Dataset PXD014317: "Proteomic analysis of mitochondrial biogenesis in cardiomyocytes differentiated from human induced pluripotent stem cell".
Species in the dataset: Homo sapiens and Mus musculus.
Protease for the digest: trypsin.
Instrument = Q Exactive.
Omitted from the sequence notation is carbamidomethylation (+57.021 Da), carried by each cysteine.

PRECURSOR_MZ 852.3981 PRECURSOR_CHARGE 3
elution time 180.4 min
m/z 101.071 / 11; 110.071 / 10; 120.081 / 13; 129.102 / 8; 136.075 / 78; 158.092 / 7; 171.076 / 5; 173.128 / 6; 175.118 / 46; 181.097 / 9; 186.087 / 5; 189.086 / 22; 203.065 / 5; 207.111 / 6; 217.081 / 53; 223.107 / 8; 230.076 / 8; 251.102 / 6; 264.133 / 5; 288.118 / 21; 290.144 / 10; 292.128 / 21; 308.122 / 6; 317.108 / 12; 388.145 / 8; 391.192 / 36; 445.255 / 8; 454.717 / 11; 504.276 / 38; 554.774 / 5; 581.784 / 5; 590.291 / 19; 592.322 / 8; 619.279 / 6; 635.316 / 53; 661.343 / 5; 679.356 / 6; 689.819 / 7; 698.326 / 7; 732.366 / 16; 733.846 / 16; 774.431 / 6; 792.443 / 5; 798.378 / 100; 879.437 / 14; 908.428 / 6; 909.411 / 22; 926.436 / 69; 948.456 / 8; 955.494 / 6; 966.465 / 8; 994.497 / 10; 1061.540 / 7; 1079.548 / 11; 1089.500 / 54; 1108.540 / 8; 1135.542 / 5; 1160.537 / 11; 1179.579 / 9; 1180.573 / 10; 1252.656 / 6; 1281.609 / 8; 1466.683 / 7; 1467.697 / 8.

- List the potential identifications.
  SEAPPHIFSISDNAYQYMLTDR [0.99]

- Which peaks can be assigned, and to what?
  m/z 101.07: immonium Q
m/z 110.07: immonium H
m/z 120.08: immonium F
m/z 136.08: immonium Y
m/z 158.09: y1-NH3
m/z 175.12: y1
m/z 186.09: int. NA
m/z 189.09: a2
m/z 203.07: int. SD
m/z 217.08: b2
m/z 230.08: int. DN
m/z 264.13: int. YQ-CO
m/z 288.12: b3
m/z 290.14: y2
m/z 292.13: int. YQ
m/z 317.11: int. SDN
m/z 388.15: int. SDNA
m/z 391.19: y3
m/z 445.26: int. PPHI
m/z 454.72: y7-H2O++
m/z 504.28: y4
m/z 592.32: int. PPHIF
m/z 619.28: b6
m/z 635.32: y5
m/z 679.36: int. PPHIFS
m/z 689.82: b13-NH3++
m/z 698.33: b13++
m/z 732.37: b7
m/z 733.85: b14++
m/z 798.38: y6
m/z 879.44: b8
m/z 908.43: y7-H2O
m/z 909.41: y7-NH3
m/z 926.44: y7
m/z 948.46: b9-H2O
m/z 966.47: b9
m/z 1061.54: b10-H2O
m/z 1079.55: b10
m/z 1089.50: y8
m/z 1160.54: y9
m/z 1281.61: b12
m/z 1466.68: b14
m/z 1467.70: b14 isotope

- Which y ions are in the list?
  y1, y2, y3, y4, y5, y6, y7, y8 and y9.

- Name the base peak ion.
  m/z 798.378 = y6; the last 6 residues (YMLTDR), charge 1+.

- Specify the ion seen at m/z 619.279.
  That peak, m/z 619.279, is b6: the first 6 residues (SEAPPH), charge 1+.

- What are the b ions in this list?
  b2, b3, b6, b7, b8, b9, b10, b12, b13 and b14.